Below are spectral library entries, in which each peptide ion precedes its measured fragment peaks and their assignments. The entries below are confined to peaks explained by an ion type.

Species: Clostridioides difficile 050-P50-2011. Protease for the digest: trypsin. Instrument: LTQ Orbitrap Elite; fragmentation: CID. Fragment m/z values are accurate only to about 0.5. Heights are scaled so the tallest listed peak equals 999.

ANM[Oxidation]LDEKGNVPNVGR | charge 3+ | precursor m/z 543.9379
271.63	605	y5++
333.07	171	b3
445.27	211	y4
482.41	643	y13+++
495.10	336	b9++
520.41	248	y14+++
592.86	352	y11++
593.48	281	b11++
649.62	999	y12++
723.16	810	y13++
1088.60	200	b10
Chance of being right: 99%

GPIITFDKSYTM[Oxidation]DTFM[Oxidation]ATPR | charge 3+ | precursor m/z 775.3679
591.35	125	y5
629.25	134	b6
738.37	152	y6
743.28	126	b13++
839.42	125	y7
848.67	126	y14++
922.13	510	y15++
940.96	155	b16++
972.73	999	y16++
1027.25	391	b18++
1029.27	665	y17++
Chance of being right: 99%

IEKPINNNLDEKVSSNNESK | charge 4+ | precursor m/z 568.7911
243.12	109	b2
462.41	108	b8++
618.95	742	y11++
675.25	321	y12++
677.49	999	y18+++ or b6-H2O
678.14	558	y6
680.54	142	b18+++
720.71	708	y19+++
732.53	242	y13++
765.48	135	y7
951.67	205	y17++
Chance of being right: 99%

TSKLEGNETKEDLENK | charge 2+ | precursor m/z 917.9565
503.36	282	y4
824.12	880	y14++
845.35	999	b15++
859.67	308	b8
875.71	314	y7
942.54	231	b9-H2O
976.51	437	y8
1219.73	261	y10
1276.76	254	y11
1332.81	734	b12
1333.65	428	b12 M+1
1405.82	443	y12
Chance of being right: 99%